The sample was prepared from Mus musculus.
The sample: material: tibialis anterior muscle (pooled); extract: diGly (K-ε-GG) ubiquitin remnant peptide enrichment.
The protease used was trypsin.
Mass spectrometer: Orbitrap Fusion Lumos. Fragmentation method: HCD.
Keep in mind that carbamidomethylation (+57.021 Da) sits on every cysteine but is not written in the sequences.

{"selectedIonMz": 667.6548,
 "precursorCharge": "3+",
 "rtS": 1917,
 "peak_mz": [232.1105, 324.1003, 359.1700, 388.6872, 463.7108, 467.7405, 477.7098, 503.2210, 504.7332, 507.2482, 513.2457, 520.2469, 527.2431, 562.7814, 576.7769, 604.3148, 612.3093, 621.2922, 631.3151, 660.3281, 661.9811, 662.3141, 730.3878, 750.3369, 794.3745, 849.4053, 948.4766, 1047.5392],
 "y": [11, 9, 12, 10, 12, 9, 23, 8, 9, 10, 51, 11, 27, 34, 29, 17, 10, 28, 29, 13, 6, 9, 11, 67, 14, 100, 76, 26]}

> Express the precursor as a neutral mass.
The neutral mass is 1999.943 Da, from (m/z − 1.00728) × 3.

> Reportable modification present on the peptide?
Modifications to report: none.

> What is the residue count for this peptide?
Length: 18 residues.

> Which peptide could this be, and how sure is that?
RSDSGKYCVVVENSTGSR
Estimated confidence: near certain
Not ruled out: none

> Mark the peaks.
324.1003 (int YC), 359.1700 (b3), 388.6872 (b7-H2O^2), 477.7098 (b8^2), 503.2210 (b5), 507.2482 (y5), 527.2431 (b9^2), 576.7769 (b10^2), 621.2922 (y6), 631.3151 (b6), 661.9811 (p-NH3^3), 662.3141 (p-NH3^3 M+1), 750.3369 (y7), 794.3745 (b7), 849.4053 (y8), 948.4766 (y9), 1047.5392 (y10)

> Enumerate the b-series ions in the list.
b3, b5, b6, b7, b8, b9 and b10.